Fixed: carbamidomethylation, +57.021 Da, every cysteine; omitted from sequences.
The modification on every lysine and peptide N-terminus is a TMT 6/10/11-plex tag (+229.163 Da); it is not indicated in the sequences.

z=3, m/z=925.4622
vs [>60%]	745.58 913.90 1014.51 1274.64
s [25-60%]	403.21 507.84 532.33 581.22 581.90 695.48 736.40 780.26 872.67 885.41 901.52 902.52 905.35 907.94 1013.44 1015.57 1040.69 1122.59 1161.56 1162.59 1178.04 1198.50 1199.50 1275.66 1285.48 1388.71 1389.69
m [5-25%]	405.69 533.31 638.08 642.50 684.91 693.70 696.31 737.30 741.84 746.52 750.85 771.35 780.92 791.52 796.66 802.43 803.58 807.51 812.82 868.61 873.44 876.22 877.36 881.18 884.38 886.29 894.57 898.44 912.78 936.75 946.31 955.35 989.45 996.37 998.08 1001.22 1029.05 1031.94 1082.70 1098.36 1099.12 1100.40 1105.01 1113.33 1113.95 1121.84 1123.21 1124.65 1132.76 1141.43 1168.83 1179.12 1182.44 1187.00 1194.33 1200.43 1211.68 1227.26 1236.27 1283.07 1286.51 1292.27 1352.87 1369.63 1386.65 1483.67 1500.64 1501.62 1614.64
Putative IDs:
  SDPLCVLFLNTSGQQW[Trp->Kynurenin]YEVER: highly likely, 90%
PTMs: oxidation to kynurenine on W16 | Calculated monoisotopic mass: 2773.3584 Da | Precursor error: +2.3 ppm | Share of listed intensity explained: 48% | Backbone bonds with an ion: 15 of 20 | Protein match: Copine-3 (CPNE3, O75131)
Peaks accounted for:
403.21	y3
532.33	y4
533.31	y4 isotope
693.70	y11++
736.40	b11-H2O++
745.58	b11++
750.85	y12++
802.43	b5
807.51	y13++
885.41	y6
886.29	y6 isotope
901.52	b6
996.37	y7-NH3
1013.44	y7
1014.51	b7
1015.57	b7 isotope
1040.69	b16++
1141.43	y8
1161.56	b8
1162.59	b8 isotope
1187.00	b18++
1198.50	y9
1199.50	y9 isotope
1227.26	b19-H2O++
1236.27	b19++
1274.64	b9
1275.66	b9 isotope
1285.48	y10
1286.51	y10 isotope
1386.65	y11
1388.71	b10
1389.69	b10 isotope
1500.64	y12
1501.62	y12 isotope

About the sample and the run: The sample was taken from Homo sapiens. Enzymatic digestion was performed using trypsin. The instrument was Orbitrap Fusion Lumos, and the fragmentation method was CID. Fragment masses are of low resolution, good to about 0.5 m/z.